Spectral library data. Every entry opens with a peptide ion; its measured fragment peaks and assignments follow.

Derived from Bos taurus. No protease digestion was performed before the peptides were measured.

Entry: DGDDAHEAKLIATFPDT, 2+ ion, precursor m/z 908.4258
129.102, 58
138.054, 35
185.091, 32 = PD-CO internal
204.086, 51
213.087, 151 = PD internal
314.134, 60 = y3-H2O+
332.144, 781 = y3+
479.211, 161 = y4+
519.071, 37
519.109, 34
611.200, 43 = b6+
660.310, 28 = b13-H2O++
669.817, 27
673.032, 27
686.810, 51
707.367, 30 = y13++
709.336, 40
740.243, 85 = b7+
811.278, 85 = b8+
828.217, 29
939.374, 41 = b9+
1022.540, 39
1034.450, 37 = b10-H2O+
1052.457, 77 = b10+
1053.696, 40
1117.775, 28
1149.220, 29
1165.548, 197 = b11+
1236.579, 110 = b12+
1239.629, 33
1320.624, 46
1337.619, 173 = b13+
1456.699, 145 = a14+
1466.675, 267 = b14-H2O+
1467.687, 325 = b14-H2O+ iso1
1484.692, 608 = b14+
1696.774, 121 = b16+
1701.803, 113
1798.811, 164
1815.827, 999 = parent+
Probability: 99%